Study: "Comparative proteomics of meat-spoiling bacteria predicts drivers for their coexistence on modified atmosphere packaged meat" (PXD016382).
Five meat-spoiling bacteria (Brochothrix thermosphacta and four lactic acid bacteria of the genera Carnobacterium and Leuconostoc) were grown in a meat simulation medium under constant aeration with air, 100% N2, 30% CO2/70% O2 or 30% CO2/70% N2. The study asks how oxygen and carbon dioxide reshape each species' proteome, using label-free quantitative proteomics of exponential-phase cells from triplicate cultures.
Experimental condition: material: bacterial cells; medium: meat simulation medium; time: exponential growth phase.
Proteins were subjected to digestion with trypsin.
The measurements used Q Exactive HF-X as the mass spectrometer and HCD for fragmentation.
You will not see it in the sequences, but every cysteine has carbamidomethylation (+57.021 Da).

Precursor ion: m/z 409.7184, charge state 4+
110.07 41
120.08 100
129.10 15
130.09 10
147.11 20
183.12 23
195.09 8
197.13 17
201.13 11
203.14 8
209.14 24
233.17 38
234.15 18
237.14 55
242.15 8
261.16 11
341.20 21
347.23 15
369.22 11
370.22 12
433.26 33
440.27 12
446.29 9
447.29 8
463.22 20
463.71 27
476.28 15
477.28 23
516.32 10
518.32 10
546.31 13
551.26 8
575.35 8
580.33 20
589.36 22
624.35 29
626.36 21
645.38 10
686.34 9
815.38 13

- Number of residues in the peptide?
  Its length is 14 residues.

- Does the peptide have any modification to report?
  Modifications to report: none.

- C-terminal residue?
  The residue is lysine (K).

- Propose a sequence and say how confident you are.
  HVPVFIQEDMVGHK (near certain)

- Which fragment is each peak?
  H immonium 110.07
F immonium 120.08
y1-H2O 129.10
y1-NH3 130.09
y1 147.11
int. GH 195.09
int. VP 197.13
a2 209.14
int. FI-CO 233.17
b2 237.14
int. IQ 242.15
int. FI 261.16
y3 341.20
b4 433.26
y4 440.27
y8-H2O++ 463.22
y8-NH3++ 463.71
b5 580.33
y6 686.34
y7 815.38

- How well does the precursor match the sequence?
  Error +12.6 ppm vs. calculated m/z 409.7133.

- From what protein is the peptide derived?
  Small ribosomal subunit protein uS19 (rpsS, A0A1D2LH67, Brochothrix thermosphacta), residues 57 to 70.